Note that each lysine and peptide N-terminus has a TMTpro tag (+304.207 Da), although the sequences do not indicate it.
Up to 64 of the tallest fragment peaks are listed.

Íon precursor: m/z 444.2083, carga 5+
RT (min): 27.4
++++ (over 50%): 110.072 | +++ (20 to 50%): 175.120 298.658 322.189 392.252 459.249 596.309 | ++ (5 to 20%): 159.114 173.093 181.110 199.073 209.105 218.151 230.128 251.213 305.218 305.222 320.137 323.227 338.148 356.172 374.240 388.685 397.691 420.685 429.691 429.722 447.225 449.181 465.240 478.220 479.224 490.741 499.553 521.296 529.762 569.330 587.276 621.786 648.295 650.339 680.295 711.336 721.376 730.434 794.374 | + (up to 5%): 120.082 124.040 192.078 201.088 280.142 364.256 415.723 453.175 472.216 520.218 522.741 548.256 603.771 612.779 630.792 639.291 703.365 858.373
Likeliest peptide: SEEAHAEDSVM[Oxidation]DHHFR (0.99)
Modifications: oxidation on M11 | Precursor mass error: +7.8 ppm | Cleavages seen: 15 of 15 | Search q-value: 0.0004 | Precursor neutral mass: 2216.005 Da | Order taken from the database: none
Ion assignments:
mz,ion
110.072,imm. H
120.082,imm. F
173.093,EA-28 internal
175.120,y1
181.110,AH-28 internal
201.088,EA internal
209.105,AH internal
230.128,y3^2
280.142,AHA internal
298.658,y4^2
305.218,whole tag
320.137,EAH-18 internal
322.189,y2
338.148,EAH internal
356.172,y5^2
364.256,a1
392.252,b1
397.691,y6-64^2
420.685,y6-18^2
429.691,y6^2
429.722,b5^2
447.225,y7-64^2
453.175,HAED internal
459.249,y3
465.240,b6^2
479.224,y7^2
490.741,y8-64^2
499.553,y12^3
521.296,b2
522.741,y8^2
529.762,b7^2
587.276,b8^2
596.309,y4
621.786,b9-18^2
630.792,b9^2
648.295,y11-64^2
650.339,b3
680.295,y11^2
703.365,b4-18
711.336,y5
721.376,b4
794.374,y6-64
858.373,y6

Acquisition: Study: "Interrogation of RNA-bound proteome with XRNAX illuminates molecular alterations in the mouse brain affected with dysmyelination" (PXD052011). The sample was taken from Mus musculus. The sample: material: whole brain. The protease used was trypsin. Acquisition details: instrument Q Exactive HF-X, fragmentation HCD.